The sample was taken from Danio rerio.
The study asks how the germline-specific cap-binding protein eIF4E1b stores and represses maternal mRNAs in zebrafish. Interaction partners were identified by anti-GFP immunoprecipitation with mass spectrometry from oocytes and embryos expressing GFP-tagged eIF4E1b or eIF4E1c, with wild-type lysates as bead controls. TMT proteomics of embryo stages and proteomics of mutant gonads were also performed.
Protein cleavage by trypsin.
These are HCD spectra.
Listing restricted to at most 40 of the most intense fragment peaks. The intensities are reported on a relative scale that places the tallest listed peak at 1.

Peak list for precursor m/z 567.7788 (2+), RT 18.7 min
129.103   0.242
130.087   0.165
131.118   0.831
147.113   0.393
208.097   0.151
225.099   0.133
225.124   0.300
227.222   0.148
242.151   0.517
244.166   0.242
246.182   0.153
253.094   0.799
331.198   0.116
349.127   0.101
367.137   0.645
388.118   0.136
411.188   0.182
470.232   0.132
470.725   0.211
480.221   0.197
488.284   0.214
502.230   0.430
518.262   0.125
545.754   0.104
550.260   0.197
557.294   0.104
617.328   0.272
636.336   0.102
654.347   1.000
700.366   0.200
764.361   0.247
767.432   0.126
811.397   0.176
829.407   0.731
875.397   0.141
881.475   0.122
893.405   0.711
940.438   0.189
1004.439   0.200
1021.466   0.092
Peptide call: LQEM(+15.99)ENQVK
Certainty: very high, 99%
Competing matches: none close
Chemical formula: C46H79N13O18S | Precursor error: +3.9 ppm | Matched intensity: 44% | Backbone bonds with an ion: 7 of 8
Fragment ions: y1-H2O 129.10, y1-NH3 130.09, y1 147.11, b2-NH3 225.12, b2 242.15, y2 246.18, y4 488.28, y8-H2O++ 502.23, y5 617.33, y6-CH4SO 700.37, y6 764.36, y7-CH4SO 829.41, y7-H2O 875.40, y7 893.41, y8-NH3 1004.44, y8 1021.47
Probable second peptide in the scan: DHNIPPESPK (2+, m/z 567.28): y2 244.17, b2 253.09, y3 331.20, b3 367.14, b4 480.22, y5 557.29, y6 654.35, y7 767.43, y8 881.48